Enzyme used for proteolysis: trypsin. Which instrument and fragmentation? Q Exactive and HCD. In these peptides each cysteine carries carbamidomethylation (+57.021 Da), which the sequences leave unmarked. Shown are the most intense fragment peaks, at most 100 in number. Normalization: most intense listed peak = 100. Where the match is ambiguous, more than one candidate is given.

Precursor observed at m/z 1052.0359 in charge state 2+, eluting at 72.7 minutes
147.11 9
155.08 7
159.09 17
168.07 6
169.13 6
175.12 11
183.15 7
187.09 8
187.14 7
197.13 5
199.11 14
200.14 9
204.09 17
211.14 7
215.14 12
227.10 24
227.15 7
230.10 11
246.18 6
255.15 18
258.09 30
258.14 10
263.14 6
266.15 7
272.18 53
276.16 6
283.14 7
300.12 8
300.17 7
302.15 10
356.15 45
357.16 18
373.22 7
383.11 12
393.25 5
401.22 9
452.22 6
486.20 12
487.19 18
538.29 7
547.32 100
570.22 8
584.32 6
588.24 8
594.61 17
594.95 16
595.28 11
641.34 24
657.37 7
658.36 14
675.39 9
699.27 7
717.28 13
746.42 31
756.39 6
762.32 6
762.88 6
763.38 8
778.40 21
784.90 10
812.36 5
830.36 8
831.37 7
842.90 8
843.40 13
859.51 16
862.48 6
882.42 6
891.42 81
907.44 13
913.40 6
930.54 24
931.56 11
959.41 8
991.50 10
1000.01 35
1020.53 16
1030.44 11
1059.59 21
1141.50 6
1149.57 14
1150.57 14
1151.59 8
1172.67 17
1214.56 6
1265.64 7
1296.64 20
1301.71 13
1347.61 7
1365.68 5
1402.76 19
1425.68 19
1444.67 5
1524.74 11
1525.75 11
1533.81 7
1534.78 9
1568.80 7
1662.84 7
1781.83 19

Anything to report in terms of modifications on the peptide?
No, there is none to report.

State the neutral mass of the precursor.
2102.057 Da. Working: subtract the proton mass 1.00728 from the m/z, then multiply by 2.

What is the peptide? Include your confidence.
1. LTPEEMTELEAIAQPGFVK, almost certain, 99%

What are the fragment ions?
147.11 is y1 | 187.14 is a2 | 197.13 is b2-H2O | 215.14 is b2 | 246.18 is y2 | 283.14 is internal QPG | 302.15 is internal PGF | 356.15 is internal PEE | 393.25 is y3 | 401.22 is internal PGFV | 487.19 is internal PEEM | 547.32 is y5 | 588.24 is internal PEEMT | 658.36 is y6-NH3 | 675.39 is y6 | 717.28 is internal PEEMTE | 746.42 is y7 | 859.51 is y8 | 913.40 is b8-H2O | 930.54 is y9 | 1059.59 is y10 | 1172.67 is y11 | 1301.71 is y12 | 1402.76 is y13 | 1533.81 is y14 | 1662.84 is y15

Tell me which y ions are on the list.
y1, y2, y3, y5, y6, y7, y8, y9, y10, y11, y12, y13, y14 and y15.

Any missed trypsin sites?
No missed cleavages.

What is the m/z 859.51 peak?
Assignment for m/z 859.51: y8, i.e. the last 8 residues (IAQPGFVK), charge 1+.

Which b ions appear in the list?
b2.